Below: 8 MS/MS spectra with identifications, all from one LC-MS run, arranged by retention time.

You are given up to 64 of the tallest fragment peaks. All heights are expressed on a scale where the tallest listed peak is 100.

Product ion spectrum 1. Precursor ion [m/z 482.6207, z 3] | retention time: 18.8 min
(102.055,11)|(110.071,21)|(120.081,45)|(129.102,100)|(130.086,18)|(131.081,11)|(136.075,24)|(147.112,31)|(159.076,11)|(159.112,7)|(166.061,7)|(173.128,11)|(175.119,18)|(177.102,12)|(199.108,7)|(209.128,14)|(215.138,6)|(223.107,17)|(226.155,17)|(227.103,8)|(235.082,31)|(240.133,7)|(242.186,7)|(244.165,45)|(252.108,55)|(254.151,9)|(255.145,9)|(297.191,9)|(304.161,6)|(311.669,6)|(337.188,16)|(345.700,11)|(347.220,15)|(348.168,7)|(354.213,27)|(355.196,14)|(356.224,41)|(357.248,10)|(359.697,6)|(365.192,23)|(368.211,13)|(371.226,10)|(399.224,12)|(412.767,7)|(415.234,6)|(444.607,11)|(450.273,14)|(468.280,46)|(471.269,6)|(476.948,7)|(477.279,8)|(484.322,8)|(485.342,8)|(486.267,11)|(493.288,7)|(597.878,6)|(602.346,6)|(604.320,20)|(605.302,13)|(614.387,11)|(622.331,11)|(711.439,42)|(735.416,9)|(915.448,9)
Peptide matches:
1) NHLKELPEKLPK, probability 99%
Peak labels: 102.055 immonium E | 110.071 immonium H | 129.102 y(1)-H2O | 130.086 y(1)-NH3 | 147.112 y(1) | 199.108 internal PE-CO | 226.155 y(2)-H2O | 227.103 internal PE | 235.082 b(2)-NH3 | 242.186 internal LK | 244.165 y(2) | 252.108 b(2) | 311.669 b(5) 2+ | 337.188 internal PEK-H2O | 347.220 y(6)-H2O 2+ | 348.168 b(3)-NH3 | 355.196 internal PEK | 356.224 y(6) 2+ | 357.248 y(3) | 359.697 b(6)-NH3 2+ | 365.192 b(3) | 368.211 b(6) 2+ | 371.226 internal LKE | 412.767 y(7) 2+ | 444.607 y(11) 3+ | 468.280 y(8)-H2O 2+ | 476.948 precursor-NH3 3+ | 477.279 precursor-NH3 3+ M+1 | 485.342 y(4) | 493.288 b(4) | 597.878 y(10) 2+ | 604.320 b(5)-H2O | 605.302 b(5)-NH3 | 614.387 y(5) | 622.331 b(5) | 711.439 y(6) | 735.416 b(6)

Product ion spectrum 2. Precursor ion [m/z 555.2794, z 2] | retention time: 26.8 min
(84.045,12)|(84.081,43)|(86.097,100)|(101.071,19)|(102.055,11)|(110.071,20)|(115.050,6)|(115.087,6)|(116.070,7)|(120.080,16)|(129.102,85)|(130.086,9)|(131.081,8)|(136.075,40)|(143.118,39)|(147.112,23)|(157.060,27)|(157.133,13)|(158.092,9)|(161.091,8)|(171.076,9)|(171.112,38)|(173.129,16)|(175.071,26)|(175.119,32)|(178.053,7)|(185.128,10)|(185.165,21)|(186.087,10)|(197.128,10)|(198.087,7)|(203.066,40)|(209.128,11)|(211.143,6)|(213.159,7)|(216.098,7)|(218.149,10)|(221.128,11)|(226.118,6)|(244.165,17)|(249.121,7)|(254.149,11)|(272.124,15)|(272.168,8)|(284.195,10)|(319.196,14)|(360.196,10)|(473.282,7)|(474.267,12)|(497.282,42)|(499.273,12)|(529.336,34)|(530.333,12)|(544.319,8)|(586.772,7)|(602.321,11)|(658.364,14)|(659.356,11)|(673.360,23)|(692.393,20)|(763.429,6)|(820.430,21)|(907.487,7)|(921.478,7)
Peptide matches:
1) SDSGAYPLTAK, probability 99%
Peak labels: 84.081 immonium K-NH3 | 86.097 immonium L/I | 129.102 y(1)-H2O | 130.086 y(1)-NH3 | 136.075 immonium Y | 147.112 y(1) | 175.071 a(2) | 198.087 internal SGA-H2O | 203.066 b(2) | 216.098 internal SGA | 218.149 y(2) | 319.196 y(3) | 529.336 y(5) | 692.393 y(6) | 763.429 y(7) | 907.487 y(9)

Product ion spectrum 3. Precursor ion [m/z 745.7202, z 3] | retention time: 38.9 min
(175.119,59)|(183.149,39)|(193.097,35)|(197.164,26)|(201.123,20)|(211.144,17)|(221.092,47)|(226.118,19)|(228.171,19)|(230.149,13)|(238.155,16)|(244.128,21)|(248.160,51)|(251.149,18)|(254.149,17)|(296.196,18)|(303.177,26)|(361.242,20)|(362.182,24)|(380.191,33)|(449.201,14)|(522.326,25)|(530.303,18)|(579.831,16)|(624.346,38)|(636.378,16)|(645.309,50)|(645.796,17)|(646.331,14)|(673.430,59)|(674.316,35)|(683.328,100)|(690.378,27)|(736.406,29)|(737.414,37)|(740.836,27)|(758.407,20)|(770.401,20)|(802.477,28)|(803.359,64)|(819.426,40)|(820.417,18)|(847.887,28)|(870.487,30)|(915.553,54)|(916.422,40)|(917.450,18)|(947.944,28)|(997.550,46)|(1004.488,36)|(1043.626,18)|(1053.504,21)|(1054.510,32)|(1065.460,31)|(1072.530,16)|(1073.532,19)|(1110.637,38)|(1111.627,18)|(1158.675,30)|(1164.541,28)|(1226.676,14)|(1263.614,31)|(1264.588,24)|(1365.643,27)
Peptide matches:
1) KVLSLVDDPTNHIENQEQR, probability 98%
Peak labels: 175.119 y(1) | 211.144 b(2)-NH3 | 228.171 b(2) | 303.177 y(2) | 362.182 internal HIE-H2O | 380.191 internal HIE | 674.316 y(5) | 683.328 y(11) 2+ | 740.836 y(12) 2+ | 803.359 y(6) | 847.887 y(14) 2+ | 870.487 b(8) | 947.944 y(16) 2+ | 1004.488 y(17) 2+ | 1053.504 y(8) | 1365.643 y(11)
Looks chimeric with: GYLDKLEPSKITK (2+, m/z 746.42): 221.092 b(2) | 248.160 y(2) | 361.242 y(3) | 449.201 b(4) | 690.378 b(6) | 819.426 b(7) | 915.553 y(8) | 1158.675 y(10)

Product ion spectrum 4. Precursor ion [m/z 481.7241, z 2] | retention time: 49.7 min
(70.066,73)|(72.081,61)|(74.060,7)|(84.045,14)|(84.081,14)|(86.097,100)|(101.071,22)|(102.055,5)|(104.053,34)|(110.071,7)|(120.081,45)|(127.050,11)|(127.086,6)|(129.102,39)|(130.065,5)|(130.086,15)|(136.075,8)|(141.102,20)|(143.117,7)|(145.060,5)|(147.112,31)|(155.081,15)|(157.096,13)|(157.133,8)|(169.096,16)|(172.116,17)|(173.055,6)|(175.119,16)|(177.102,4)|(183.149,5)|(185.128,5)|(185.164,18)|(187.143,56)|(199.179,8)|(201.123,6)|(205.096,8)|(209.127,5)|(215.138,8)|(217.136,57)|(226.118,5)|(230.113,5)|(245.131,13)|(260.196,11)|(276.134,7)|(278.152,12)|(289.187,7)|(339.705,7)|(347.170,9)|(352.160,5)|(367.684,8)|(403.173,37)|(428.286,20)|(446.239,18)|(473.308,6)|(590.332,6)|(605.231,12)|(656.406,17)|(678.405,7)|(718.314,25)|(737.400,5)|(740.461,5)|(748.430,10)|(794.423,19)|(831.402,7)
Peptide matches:
1) MLLSDC[+125.0477]R, probability 99%
Peak labels: 86.097 immonium L/I | 104.053 immonium M | 175.119 y(1) | 217.136 a(2) | 245.131 b(2) | 403.173 y(2) | 605.231 y(4) | 718.314 y(5) | 831.402 y(6)

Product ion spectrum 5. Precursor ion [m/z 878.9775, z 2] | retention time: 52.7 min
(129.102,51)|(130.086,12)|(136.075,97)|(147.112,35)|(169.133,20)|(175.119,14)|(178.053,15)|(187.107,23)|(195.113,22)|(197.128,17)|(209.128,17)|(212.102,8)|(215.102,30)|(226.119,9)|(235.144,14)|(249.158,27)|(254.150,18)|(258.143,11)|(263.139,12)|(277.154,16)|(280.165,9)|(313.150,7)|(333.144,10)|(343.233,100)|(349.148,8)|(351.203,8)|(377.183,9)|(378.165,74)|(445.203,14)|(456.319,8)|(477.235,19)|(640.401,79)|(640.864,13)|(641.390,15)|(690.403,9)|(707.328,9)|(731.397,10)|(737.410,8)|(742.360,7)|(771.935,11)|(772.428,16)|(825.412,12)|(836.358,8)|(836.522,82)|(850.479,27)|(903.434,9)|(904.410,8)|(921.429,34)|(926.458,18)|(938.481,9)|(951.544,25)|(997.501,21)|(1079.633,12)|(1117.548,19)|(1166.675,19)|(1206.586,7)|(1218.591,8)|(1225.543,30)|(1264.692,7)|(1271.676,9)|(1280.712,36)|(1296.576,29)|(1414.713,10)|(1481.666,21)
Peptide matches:
1) DVYVNSKDPVPSLPVK, probability 99%
Peak labels: 129.102 y(1)-H2O | 130.086 y(1)-NH3 | 136.075 immonium Y | 147.112 y(1) | 169.133 internal PV-CO | 187.107 a(2) | 197.128 internal PV | 215.102 b(2) | 235.144 internal VY-CO | 263.139 internal VY | 343.233 y(3) | 377.183 internal YVN | 378.165 b(3) | 445.203 internal NSKD | 456.319 y(4) | 477.235 b(4) | 640.401 y(6) | 640.864 y(12) 2+ | 690.403 y(13) 2+ | 771.935 y(14) 2+ | 836.522 y(8) | 904.410 b(8)-NH3 | 921.429 b(8) | 951.544 y(9) | 1079.633 y(10) | 1117.548 b(10) | 1166.675 y(11) | 1280.712 y(12) | 1414.713 b(13)

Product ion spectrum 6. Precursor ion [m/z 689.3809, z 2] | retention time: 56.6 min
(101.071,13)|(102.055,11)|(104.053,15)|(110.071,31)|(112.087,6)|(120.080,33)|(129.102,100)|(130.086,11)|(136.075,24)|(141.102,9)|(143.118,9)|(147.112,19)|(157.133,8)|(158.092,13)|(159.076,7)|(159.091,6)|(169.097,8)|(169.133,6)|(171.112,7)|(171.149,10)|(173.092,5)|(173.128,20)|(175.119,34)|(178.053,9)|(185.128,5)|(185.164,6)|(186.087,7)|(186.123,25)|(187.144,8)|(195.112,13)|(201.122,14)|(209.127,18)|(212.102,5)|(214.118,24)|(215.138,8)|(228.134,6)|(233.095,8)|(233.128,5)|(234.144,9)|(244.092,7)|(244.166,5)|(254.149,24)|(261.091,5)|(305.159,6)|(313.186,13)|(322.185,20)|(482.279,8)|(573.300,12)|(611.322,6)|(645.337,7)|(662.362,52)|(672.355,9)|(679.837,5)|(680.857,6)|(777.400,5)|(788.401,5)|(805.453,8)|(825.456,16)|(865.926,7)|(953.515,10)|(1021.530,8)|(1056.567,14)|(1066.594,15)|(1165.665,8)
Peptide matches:
1) SLRTDALLGEFR, probability 90%
Peak labels: 102.055 immonium E | 112.087 immonium R-NH3 | 120.080 immonium F | 158.092 y(1)-NH3 | 173.128 a(2) | 175.119 y(1) | 201.122 b(2) | 305.159 y(2)-NH3 | 322.185 y(2) | 573.300 b(5) | 680.857 precursor-NH3 2+ | 805.453 y(7) | 1021.530 y(9) | 1056.567 b(10)

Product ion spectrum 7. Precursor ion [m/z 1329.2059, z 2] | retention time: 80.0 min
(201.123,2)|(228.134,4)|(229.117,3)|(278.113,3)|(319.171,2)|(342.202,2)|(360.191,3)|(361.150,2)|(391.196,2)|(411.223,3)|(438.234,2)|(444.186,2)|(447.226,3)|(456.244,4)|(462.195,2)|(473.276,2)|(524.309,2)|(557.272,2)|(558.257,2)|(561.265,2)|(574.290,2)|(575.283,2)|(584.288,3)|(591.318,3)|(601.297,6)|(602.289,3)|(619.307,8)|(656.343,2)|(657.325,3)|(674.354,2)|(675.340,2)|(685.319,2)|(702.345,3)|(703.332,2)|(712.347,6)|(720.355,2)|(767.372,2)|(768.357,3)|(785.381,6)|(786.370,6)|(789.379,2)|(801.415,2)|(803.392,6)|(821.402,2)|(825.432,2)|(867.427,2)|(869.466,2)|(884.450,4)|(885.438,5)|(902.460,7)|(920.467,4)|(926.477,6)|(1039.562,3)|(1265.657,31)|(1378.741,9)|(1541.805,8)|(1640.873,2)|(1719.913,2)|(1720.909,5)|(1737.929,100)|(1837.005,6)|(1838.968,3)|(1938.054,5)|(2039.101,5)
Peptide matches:
1) EVLNYTTVPVYLPEITIGAHQGSR, probability 99%
Peak labels: 201.123 a(2) | 228.134 internal LN | 229.117 b(2) | 278.113 internal NY | 319.171 y(3) | 342.202 b(3) | 360.191 internal PVY | 391.196 internal LNY | 438.234 b(4)-H2O | 447.226 y(4) | 456.244 b(4) | 473.276 internal PVYL | 584.288 y(5) | 601.297 b(5)-H2O | 619.307 b(5) | 702.345 b(6)-H2O | 703.332 b(6)-NH3 | 712.347 y(7) | 720.355 b(6) | 803.392 b(7)-H2O | 821.402 b(7) | 825.432 y(8) | 869.466 y(16) 2+ | 902.460 b(8)-H2O | 920.467 b(8) | 926.477 y(9) | 1039.562 y(10) | 1265.657 y(12) | 1378.741 y(13) | 1541.805 y(14) | 1640.873 y(15) | 1719.913 y(16)-H2O | 1720.909 y(16)-NH3 | 1737.929 y(16) | 1837.005 y(17) | 1938.054 y(18) | 2039.101 y(19)

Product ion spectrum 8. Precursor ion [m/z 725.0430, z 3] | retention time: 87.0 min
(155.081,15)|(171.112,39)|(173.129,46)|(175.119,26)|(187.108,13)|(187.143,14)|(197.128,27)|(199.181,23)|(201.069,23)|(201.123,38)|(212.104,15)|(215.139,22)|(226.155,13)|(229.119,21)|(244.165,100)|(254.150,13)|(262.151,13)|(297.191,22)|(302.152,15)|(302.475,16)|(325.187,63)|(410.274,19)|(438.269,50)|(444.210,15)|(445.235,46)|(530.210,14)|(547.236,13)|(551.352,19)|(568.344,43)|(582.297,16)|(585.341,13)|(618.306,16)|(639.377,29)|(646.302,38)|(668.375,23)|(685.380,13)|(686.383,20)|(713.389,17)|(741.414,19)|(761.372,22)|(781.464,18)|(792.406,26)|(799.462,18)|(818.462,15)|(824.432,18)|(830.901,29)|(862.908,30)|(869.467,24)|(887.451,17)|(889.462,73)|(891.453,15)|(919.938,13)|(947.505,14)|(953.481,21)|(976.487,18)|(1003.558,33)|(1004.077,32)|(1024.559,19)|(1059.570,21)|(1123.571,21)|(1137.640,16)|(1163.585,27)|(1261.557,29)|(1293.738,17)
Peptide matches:
1) LTFPGGLLIGC[+125.0477]SPGFMNVPK, probability 90%
Peak labels: 187.143 a(2) | 197.128 b(2)-H2O | 212.104 internal PGG | 215.139 b(2) | 226.155 y(2)-H2O | 244.165 y(2) | 302.152 internal FPG | 325.187 internal PGGL | 438.269 internal PGGLL | 445.235 y(8) 2+ | 547.236 internal PGFMN | 551.352 internal PGGLLI | 646.302 internal PGFMNV | 668.375 b(7)-H2O | 686.383 b(7) | 781.464 b(8)-H2O | 792.406 y(7) | 799.462 b(8) | 889.462 y(8) | 976.487 y(9) | 1261.557 y(11)

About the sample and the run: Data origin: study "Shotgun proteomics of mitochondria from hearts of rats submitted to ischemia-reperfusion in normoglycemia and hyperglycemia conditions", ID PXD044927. Organism of origin: Rattus norvegicus. Study of how hyperglycemia affects heart sensitivity to ischemia-reperfusion. Isolated rat hearts were perfused ex vivo with normoglycemic or hyperglycemic Krebs-Henseleit buffer and submitted to ischemia-reperfusion, and cardiac mitochondria were analysed by label-free shotgun proteomics. Mitochondria isolated from perfused hearts; proteins briefly run into SDS-PAGE, single band excised, trypsin digested; label-free LC-MS/MS on Q Exactive HF. Proteolysis: trypsin. The measurements were made on Q Exactive HF.